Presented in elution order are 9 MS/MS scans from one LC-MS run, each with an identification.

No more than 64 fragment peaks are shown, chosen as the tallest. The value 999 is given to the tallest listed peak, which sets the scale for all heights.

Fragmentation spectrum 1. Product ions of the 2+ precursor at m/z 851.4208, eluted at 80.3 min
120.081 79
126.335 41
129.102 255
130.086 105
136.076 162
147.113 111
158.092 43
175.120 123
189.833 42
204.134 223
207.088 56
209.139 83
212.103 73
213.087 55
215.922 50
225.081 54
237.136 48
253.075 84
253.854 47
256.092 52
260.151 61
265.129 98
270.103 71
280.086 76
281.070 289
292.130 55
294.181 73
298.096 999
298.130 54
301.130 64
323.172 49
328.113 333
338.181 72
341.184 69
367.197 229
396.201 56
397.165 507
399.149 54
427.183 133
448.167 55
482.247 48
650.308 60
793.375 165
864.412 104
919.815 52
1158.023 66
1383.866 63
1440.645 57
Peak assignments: 147.113: y1, 204.134: y2, 367.197: y3, 793.375: y7, 864.412: y8, 298.096: b2, 397.165: b3, 129.102: y1-18, 130.086: y1-17, 280.086: b2-18, 650.308: b6-18, 270.103: a2, 209.139: internal HV-28, 213.087: internal PD, 237.136: internal HV, 328.113: internal PDD, 399.149: internal APDD, 427.183: internal PDDV, 136.076: imm. Y
Proposed sequence: C(cam)HVISAVAAPDDVYGK - 90%
Chemical formula: C74H116N20O24S

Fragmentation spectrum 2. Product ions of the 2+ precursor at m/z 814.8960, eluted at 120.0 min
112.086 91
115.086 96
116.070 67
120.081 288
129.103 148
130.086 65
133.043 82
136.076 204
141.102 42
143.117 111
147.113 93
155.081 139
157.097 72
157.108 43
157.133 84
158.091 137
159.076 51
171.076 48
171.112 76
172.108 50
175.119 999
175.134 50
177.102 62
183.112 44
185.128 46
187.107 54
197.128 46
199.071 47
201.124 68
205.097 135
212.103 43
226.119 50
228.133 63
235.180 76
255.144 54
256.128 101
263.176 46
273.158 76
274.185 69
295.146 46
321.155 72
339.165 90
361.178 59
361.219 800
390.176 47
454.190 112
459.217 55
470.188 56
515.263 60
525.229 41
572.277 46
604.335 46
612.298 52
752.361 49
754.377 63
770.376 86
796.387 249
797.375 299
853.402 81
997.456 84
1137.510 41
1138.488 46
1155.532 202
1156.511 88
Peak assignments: 175.119: y1, 796.387: y7, 853.402: y8, 997.456: y10, 1155.532: y12, 205.097: b2, 157.108: y1-18, 158.091: y1-17, 1137.510: y12-18, 1138.488: y12-17, 177.102: a2, 228.133: internal GIG, 112.086: imm. R-17, 120.081: imm. F, 133.043: imm. C(cam)
Proposed sequence: FGVGIGTGSGSGLGFC(cam)R - 90%
Chemical formula: C70H109N21O22S

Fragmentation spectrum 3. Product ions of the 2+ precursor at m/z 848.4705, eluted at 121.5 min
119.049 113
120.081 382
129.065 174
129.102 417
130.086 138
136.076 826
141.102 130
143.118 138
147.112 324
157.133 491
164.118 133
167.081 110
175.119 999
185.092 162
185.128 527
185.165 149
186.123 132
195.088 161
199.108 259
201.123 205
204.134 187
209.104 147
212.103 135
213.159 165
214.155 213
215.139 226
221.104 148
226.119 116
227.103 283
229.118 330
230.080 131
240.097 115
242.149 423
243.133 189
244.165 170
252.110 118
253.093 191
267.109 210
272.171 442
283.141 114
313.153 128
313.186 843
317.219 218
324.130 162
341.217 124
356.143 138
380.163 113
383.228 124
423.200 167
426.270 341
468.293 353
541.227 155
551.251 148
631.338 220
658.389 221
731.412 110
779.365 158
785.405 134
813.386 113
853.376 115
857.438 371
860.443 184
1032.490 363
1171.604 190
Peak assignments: 147.112: y1, 204.134: y2, 317.219: y3, 631.338: y7, 857.438: y9, 1171.604: y12, 185.128: b2, 313.186: b3, 426.270: b4, 129.102: y1-18, 130.086: y1-17, 186.123: y2-18, 157.133: a2, 341.217: internal QLV, 541.227: internal PEGGAE
Proposed sequence: ALQLVLSNPEGGAELGK - 99%
Chemical formula: C74H126N20O25

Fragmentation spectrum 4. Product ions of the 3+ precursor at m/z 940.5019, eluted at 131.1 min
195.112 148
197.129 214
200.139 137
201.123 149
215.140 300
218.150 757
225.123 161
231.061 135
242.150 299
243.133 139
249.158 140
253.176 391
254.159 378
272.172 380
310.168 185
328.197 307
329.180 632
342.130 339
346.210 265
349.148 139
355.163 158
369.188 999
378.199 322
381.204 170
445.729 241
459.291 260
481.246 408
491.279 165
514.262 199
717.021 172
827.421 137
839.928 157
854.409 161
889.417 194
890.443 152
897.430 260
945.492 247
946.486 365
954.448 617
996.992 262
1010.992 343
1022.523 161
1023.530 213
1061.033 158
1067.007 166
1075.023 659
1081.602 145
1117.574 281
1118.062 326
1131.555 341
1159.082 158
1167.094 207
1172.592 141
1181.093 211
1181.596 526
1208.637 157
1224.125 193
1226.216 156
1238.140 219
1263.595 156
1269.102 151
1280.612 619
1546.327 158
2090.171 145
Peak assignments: 218.150: y2, 346.210: y3, 459.291: y4, 254.159: b2, 369.188: b3, 310.168: b5(2+), 381.204: b7(2+), 890.443: b8, 445.729: b8(2+), 481.246: b9(2+), 1280.612: b12, 839.928: b15(2+), 897.430: b16(2+), 954.448: b17(2+), 1010.992: b18(2+), 1075.023: b19(2+), 1131.555: b20(2+), 1181.093: b21(2+), 200.139: y2-18, 201.123: y2-17, 328.197: y3-18, 329.180: y3-17, 1263.595: b12-17, 1172.592: b21-17(2+), 242.150: internal LQ, 514.262: internal DLRE, 1181.596: b21(2+) isotope
Proposed sequence: RPDIHAAEAFGDLREDNLQLVIQAK - 99%
Chemical formula: C123H199N37O39

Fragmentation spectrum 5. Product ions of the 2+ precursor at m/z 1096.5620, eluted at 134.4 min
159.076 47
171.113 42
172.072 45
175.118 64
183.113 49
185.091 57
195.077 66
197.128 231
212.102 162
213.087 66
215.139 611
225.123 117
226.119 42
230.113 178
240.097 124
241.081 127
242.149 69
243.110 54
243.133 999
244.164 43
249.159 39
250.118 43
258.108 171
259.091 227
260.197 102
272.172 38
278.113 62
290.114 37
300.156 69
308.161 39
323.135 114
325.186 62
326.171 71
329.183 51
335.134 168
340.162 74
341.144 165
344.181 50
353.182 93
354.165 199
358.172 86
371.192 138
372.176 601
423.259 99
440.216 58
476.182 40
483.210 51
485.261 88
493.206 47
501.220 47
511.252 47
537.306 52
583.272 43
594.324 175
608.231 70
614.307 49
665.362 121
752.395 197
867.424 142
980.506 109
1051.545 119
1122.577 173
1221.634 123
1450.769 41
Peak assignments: 260.197: y2, 423.259: y3, 537.306: y4, 594.324: y5, 665.362: y6, 752.395: y7, 867.424: y8, 980.506: y9, 1051.545: y10, 1122.577: y11, 1221.634: y12, 1450.769: y14, 243.133: b2, 372.176: b3, 485.261: b4, 614.307: b5, 225.123: b2-18, 354.165: b3-18, 215.139: a2, 344.181: a3, 159.076: internal SA, 171.113: internal VA, 172.072: internal GN, 212.102: internal QT-18, 230.113: internal QT, 240.097: internal EQ-18, 241.081: internal EE-18, 242.149: internal VAA, 243.110: internal AGN, 250.118: internal NY-28, 258.108: internal EQ, 259.091: internal EE, 278.113: internal NY, 300.156: internal ALD, 329.183: internal TQV, 335.134: internal GNY, 340.162: internal QTQ-18, 353.182: internal LEQ-18, 358.172: internal QTQ, 371.192: internal LEQ, 501.220: internal EELE
Proposed sequence: LEELEQTQVAALDSAGNYLK - 99%
Chemical formula: C95H154N24O35

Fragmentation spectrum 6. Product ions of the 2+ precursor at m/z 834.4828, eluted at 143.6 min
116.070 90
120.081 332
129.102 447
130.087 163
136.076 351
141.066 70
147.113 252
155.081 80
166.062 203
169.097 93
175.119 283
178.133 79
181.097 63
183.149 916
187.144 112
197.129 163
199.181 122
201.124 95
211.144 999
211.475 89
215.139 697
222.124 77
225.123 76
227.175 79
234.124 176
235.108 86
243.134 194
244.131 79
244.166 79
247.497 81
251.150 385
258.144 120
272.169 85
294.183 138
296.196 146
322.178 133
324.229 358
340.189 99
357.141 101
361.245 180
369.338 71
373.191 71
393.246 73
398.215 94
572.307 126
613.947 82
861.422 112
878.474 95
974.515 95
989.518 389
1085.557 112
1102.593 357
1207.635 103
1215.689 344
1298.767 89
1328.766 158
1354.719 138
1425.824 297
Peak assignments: 147.113: y1, 572.307: y5, 989.518: y8, 1102.593: y9, 1215.689: y10, 1328.766: y11, 1425.824: y12, 243.134: b2, 340.189: b3, 129.102: y1-18, 130.087: y1-17, 258.144: y2-17, 1085.557: y9-17, 225.123: b2-18, 322.178: b3-18, 215.139: a2, 324.229: internal LPL, 120.081: imm. F
Proposed sequence: ELPLLLNFRPAEQK - 99%
Chemical formula: C77H126N20O21

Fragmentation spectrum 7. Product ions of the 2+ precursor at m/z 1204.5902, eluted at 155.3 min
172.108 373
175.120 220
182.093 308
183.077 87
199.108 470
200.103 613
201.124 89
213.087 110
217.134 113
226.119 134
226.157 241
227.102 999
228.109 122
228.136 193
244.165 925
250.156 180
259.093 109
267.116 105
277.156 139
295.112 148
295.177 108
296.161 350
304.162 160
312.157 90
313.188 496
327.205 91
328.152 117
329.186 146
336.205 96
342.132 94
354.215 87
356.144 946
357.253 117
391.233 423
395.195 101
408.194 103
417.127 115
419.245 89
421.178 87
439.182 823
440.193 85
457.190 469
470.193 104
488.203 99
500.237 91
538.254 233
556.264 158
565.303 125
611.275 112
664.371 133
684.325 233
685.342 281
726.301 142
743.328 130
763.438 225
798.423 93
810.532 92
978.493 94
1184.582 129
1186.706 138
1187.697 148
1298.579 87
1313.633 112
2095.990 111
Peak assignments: 244.165: y2, 391.233: y3, 685.342: y5, 798.423: y6, 1184.582: y10, 1313.633: y11, 2095.990: y18, 200.103: b2, 313.188: b3, 226.157: y2-18, 182.093: b2-18, 183.077: b2-17, 295.177: b3-18, 296.161: b3-17, 978.493: b9-18, 172.108: a2, 327.205: internal VQV, 356.144: internal PEE, 408.194: internal IYM, 417.127: internal EGDD, 556.264: internal PEETV, 684.325: internal PEETVQ
Proposed sequence: QALPEETVQVEGDDVIYMFPK - 90%
Chemical formula: C108H166N24O36S

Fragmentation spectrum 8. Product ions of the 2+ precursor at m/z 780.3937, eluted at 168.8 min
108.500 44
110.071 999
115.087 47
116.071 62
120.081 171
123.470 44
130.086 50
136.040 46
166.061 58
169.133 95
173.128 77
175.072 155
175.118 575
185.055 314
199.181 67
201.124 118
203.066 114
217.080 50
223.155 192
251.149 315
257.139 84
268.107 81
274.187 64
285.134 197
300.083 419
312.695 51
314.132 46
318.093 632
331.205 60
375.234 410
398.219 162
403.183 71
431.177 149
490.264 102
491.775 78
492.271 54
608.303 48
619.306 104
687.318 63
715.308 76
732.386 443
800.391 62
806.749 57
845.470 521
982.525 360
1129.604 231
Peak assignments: 175.118: y1, 274.187: y2, 375.234: y3, 490.264: y4, 619.306: y5, 732.386: y6, 845.470: y7, 982.525: y8, 491.775: y8(2+), 1129.604: y9, 203.066: b2, 318.093: b3, 431.177: b4, 715.308: b6, 185.055: b2-18, 300.083: b3-18, 175.072: a2, 403.183: a4, 173.128: internal TV-28, 201.124: internal TV, 217.080: internal DT, 223.155: internal HL-28, 251.149: internal HL, 257.139: internal FH-28, 285.134: internal FH, 398.219: internal LFH, 110.071: imm. H, 120.081: imm. F
Proposed sequence: DSDLFHLLEDTVR - 99%
Chemical formula: C68H106N18O24

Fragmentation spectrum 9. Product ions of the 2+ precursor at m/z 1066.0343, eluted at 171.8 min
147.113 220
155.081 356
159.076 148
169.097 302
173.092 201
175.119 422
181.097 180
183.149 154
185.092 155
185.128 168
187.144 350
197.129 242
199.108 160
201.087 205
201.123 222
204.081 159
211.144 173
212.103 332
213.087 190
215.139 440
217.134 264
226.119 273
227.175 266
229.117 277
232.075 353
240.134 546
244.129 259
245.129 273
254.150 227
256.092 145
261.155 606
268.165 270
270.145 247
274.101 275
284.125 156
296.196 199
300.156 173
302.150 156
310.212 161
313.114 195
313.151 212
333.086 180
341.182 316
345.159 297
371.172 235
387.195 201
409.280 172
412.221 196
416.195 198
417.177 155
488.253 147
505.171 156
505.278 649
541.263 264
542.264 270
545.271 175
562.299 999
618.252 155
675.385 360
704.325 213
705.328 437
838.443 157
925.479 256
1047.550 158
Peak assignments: 147.113: y1, 261.155: y2, 505.278: y4, 562.299: y5, 675.385: y6, 838.443: y7, 925.479: y8, 215.139: b2, 618.252: b6, 244.129: y2-17, 488.253: y4-17, 545.271: y5-17, 197.129: b2-18, 254.150: b3-18, 187.144: a2, 256.092: internal TGD-18, 268.165: internal LGP, 274.101: internal TGD, 302.150: internal GPF, 333.086: internal GDC(cam), 345.159: internal C(cam)AL, 416.195: internal C(cam)ALA
Proposed sequence: LTGDC(cam)ALASAFVSYLGPFNK - 99%
Chemical formula: C97H147N23O29S

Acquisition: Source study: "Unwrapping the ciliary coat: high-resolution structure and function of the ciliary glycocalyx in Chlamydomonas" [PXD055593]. Sample origin: Chlamydomonas reinhardtii. Conditions of this sample: strain: M32; genotype: wild type; material: isolated cilia. Digest: trypsin. Instrument and fragmentation method: Q Exactive HF, HCD.